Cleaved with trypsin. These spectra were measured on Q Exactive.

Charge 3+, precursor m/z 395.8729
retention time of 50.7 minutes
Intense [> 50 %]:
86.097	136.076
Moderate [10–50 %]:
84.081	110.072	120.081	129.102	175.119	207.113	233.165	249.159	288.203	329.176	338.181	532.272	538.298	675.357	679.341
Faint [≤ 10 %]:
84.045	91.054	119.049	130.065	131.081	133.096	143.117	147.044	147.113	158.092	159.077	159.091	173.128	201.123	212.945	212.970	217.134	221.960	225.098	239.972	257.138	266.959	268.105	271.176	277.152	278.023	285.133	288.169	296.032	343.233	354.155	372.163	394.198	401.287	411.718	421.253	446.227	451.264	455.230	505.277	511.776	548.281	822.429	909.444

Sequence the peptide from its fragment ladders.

With a charge of 3+, the precursor at m/z 395.8729 amounts to 1184.597 Da as a neutral molecule.

Beginning at water plus a proton (19.018), read the y ions from the C-terminus:
y1 175.119: +156.101 = R
y2 288.203: +113.084 = L/I
y3 451.264: +163.061 = Y
y4 538.298: +87.034 = S
y5 675.357: +137.059 = H
y6 822.429: +147.072 = F
y7 909.444: +87.015 = S
Subtract the last y ion from the whole peptide (MH+): 276.16 = maybe L/I + Y; order not shown

That gives (276.16 Da)SFHSYLR; these steps do not settle the rest. L = Leu or Ile.

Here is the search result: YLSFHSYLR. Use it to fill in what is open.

YL weighs 276.147, for the gap of 276.16.
Its calculated mass is 1184.598 Da, and the precursor gives 1184.597.

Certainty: 0.99
Ion assignments: 136.076 (immonium Y), 86.097 (immonium L/I), 538.298 (y4), 120.081 (immonium F), 110.072 (immonium H), 288.203 (y2), 338.181 (y5^2+), 249.159 (a2), 675.357 (y5), 175.119 (y1), 329.176 (y5-H2O^2+), 455.230 (y7^2+), 451.264 (y3), 271.176 (y2-NH3), 158.092 (y1-NH3), 511.776 (y8^2+), 285.133 (internal-FH), 354.155 (internal-SFH-H2O), 225.098 (internal-HS), 173.128 (internal-LS-CO), 909.444 (y7), 411.718 (y6^2+), 446.227 (y7-H2O^2+), 372.163 (internal-SFH), 201.123 (internal-LS), 822.429 (y6), 257.138 (internal-FH-CO), 277.152 (b2)